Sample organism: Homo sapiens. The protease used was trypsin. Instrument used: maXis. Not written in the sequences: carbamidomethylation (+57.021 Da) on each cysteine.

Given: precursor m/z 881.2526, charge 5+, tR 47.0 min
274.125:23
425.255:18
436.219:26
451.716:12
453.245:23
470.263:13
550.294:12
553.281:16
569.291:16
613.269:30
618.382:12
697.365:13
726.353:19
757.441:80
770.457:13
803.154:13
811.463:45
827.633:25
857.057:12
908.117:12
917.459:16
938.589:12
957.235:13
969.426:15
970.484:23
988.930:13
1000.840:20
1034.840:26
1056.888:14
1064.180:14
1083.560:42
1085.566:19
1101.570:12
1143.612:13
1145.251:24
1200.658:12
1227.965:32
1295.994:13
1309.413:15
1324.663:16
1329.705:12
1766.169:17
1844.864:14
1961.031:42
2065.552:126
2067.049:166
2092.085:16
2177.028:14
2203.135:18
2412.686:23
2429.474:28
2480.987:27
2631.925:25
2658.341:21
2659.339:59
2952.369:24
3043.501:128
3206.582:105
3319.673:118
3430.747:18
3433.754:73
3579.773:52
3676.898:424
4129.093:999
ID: LCPGGQLPFLLYGTEVHTDTNKIEEFLEAVLCPPRYPK
Confidence: 90%
PTMs: only the fixed ones | Mass error: +2.0 ppm | Protein: Chloride intracellular channel protein 1 (CLIC1, O00299) | Position in protein: 58-95 | Observed mass: 4401.227 Da
Peak annotations:
274.125:23 b2
425.255:18 n/a
436.219:26 n/a
451.716:12 n/a
453.245:23 internal PGGQL
470.263:13 n/a
550.294:12 internal PGGQLP
553.281:16 n/a
569.291:16 n/a
613.269:30 b6
618.382:12 n/a
697.365:13 n/a
726.353:19 b7
757.441:80 y6
770.457:13 n/a
803.154:13 n/a
811.463:45 n/a
827.633:25 n/a
857.057:12 n/a
908.117:12 n/a
917.459:16 y7
938.589:12 n/a
957.235:13 n/a
969.426:15 n/a
970.484:23 b9
988.930:13 n/a
1000.840:20 n/a
1034.840:26 n/a
1056.888:14 n/a
1064.180:14 n/a
1083.560:42 b10
1085.566:19 n/a
1101.570:12 n/a
1143.612:13 y19-H2O++
1145.251:24 n/a
1200.658:12 y10
1227.965:32 n/a
1295.994:13 n/a
1309.413:15 n/a
1324.663:16 n/a
1329.705:12 y11
1766.169:17 n/a
1844.864:14 n/a
1961.031:42 y16
2065.552:126 n/a
2067.049:166 n/a
2092.085:16 n/a
2177.028:14 n/a
2203.135:18 y18
2412.686:23 n/a
2429.474:28 n/a
2480.987:27 n/a
2631.925:25 n/a
2658.341:21 n/a
2659.339:59 n/a
2952.369:24 n/a
3043.501:128 y26
3206.582:105 y27
3319.673:118 y28
3430.747:18 n/a
3433.754:73 n/a
3579.773:52 y30
3676.898:424 y31
4129.093:999 y36